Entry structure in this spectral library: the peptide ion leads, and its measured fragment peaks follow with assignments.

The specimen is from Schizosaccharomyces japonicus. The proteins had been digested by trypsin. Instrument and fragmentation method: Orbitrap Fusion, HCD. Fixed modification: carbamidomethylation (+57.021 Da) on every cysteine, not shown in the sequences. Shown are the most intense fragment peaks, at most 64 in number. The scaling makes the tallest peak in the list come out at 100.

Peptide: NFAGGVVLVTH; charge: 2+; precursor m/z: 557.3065
100.337 [3%] 111.480 [4%] 117.760 [4%] 120.081 [14%](Imm-F) 120.188 [3%] 124.465 [5%] 129.103 [4%] 130.066 [7%] 132.015 [4%] 132.026 [4%]
134.910 [3%] 144.508 [4%] 149.049 [5%] 156.077 [15%](y1) 173.461 [6%] 173.479 [29%] 175.088 [5%] 191.118 [5%] 217.098 [12%] 226.636 [4%]
234.125 [100%](a2) 245.093 [8%](b2-17) 257.126 [28%](y2) 258.126 [5%] 262.120 [53%](b2) 274.120 [11%] 313.192 [4%](int(GGVV)) 316.129 [8%](b3-17) 333.158 [31%](b3) 356.194 [23%](y3)
363.616 [4%] 384.226 [7%] 426.274 [19%] 469.283 [20%](y4) 497.313 [17%] 505.278 [9%] 525.342 [10%] 548.801 [6%](prec-17^2) 568.352 [33%](y5) 596.381 [15%]
598.356 [5%] 626.391 [13%] 679.407 [8%] 697.428 [5%] 724.441 [16%](y7) 743.375 [6%] 781.463 [82%](y8) 834.490 [6%](y9-18) 852.500 [100%](y9) 1009.549 [13%]
1010.555 [15%] 1059.553 [6%]
Match confidence: 99%

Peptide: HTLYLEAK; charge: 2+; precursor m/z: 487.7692
104.071 [3%] 110.071 [30%](Imm-H) 117.641 [3%] 129.102 [10%](y1-18) 130.086 [6%](y1-17) 131.840 [4%] 136.075 [3%](Imm-Y) 147.112 [12%](y1) 158.208 [3%] 158.795 [4%]
161.361 [3%] 166.086 [8%] 173.128 [20%] 173.465 [15%] 173.483 [8%] 175.118 [4%] 195.088 [5%] 200.138 [3%](y2-18) 201.123 [6%](y2-17) 208.004 [4%]
218.150 [26%](y2) 225.098 [3%] 239.114 [18%](b2) 242.151 [4%] 246.182 [4%] 247.111 [4%] 288.203 [16%] 329.185 [4%](y3-18) 334.093 [3%] 344.183 [7%]
347.192 [5%](y3) 352.193 [5%](b3) 387.698 [19%] 399.724 [6%] 402.710 [4%] 424.294 [5%] 431.720 [29%] 460.276 [10%](y4) 470.260 [100%] 478.763 [44%](prec-18^2)
497.254 [4%](b4-18) 515.262 [9%](b4) 550.300 [18%] 610.340 [6%](b5-18) 614.388 [4%] 623.338 [11%](y5) 628.346 [12%](b5) 656.372 [22%] 662.564 [4%] 686.371 [23%]
687.363 [9%] 727.411 [26%] 736.425 [29%](y6) 739.376 [24%](b6-18) 757.386 [21%](b6) 773.414 [14%] 774.393 [45%] 810.425 [8%](b7-18) 811.413 [6%] 828.434 [6%](b7)
829.422 [4%] 837.472 [33%](y7) 847.453 [14%] 862.438 [9%]
Match confidence: 99%

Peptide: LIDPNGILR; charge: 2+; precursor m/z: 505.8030
101.907 [3%] 110.781 [3%] 113.245 [3%] 119.628 [4%] 134.113 [4%] 134.128 [4%] 136.075 [6%] 173.470 [47%] 173.488 [9%] 199.180 [29%](a2)
211.703 [4%] 227.175 [10%](b2) 248.097 [5%] 249.159 [7%] 402.189 [5%] 458.312 [5%](y4) 541.531 [5%] 570.362 [15%] 572.356 [7%](y5) 669.405 [100%](y6)
672.385 [17%] 736.383 [16%] 784.432 [55%](y7) 898.512 [6%]
Match confidence: 99%